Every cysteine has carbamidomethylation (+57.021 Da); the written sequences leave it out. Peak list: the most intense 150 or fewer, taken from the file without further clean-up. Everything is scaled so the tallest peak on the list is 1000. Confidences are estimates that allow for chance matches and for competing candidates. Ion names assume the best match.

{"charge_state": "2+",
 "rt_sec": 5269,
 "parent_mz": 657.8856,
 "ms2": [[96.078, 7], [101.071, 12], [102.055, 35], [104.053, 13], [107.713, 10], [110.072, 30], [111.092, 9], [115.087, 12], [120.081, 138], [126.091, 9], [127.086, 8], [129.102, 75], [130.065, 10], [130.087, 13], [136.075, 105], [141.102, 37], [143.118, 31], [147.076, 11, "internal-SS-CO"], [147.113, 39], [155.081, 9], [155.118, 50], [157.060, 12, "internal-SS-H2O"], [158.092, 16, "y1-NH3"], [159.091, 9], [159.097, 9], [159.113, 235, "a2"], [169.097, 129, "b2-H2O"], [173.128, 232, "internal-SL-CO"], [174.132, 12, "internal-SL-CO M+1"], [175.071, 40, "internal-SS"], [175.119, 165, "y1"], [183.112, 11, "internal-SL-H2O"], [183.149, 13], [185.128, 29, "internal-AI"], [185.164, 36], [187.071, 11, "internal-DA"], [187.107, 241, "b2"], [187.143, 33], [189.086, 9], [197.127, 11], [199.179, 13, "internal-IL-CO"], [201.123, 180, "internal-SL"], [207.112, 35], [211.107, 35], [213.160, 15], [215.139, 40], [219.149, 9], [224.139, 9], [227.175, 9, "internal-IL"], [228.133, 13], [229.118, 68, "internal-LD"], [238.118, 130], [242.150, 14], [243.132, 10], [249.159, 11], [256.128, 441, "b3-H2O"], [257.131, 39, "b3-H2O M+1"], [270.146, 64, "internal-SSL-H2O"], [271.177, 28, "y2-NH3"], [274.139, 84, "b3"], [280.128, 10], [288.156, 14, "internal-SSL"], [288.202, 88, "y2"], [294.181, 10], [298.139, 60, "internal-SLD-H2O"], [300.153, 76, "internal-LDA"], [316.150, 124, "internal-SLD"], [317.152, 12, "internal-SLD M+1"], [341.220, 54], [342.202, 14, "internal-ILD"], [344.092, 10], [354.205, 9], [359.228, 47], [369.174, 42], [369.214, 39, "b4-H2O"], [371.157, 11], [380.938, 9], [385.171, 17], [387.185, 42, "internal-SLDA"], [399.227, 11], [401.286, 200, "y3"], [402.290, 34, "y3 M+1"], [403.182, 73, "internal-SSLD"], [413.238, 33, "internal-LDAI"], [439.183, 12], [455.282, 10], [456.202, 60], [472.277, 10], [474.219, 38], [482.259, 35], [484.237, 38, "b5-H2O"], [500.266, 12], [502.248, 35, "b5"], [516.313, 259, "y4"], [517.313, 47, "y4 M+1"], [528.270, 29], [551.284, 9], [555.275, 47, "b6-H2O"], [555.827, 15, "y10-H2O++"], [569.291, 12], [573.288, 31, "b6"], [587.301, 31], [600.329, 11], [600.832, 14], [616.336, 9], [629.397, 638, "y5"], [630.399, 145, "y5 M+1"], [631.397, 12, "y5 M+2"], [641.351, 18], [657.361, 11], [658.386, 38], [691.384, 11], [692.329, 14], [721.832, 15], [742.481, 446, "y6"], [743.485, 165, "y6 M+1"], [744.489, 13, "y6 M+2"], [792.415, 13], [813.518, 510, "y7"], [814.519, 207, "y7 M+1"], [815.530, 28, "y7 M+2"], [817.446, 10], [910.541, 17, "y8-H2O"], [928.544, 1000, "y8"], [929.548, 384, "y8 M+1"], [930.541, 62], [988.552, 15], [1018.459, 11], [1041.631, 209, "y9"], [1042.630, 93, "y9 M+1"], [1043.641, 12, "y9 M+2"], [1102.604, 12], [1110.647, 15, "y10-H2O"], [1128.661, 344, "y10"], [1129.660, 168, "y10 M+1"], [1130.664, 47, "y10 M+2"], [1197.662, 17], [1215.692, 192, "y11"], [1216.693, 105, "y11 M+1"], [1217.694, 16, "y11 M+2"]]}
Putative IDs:
1. VSSLDAILDIIR - 0.99
Precursor error: +0.9 ppm
Bonds covered: 11 of 11
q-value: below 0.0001
Observed mass: 1313.757 Da

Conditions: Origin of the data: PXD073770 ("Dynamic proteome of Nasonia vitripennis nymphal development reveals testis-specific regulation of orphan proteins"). Sample species: Nasonia vitripennis. Digestion of the proteins employed trypsin. Acquired on Q Exactive HF.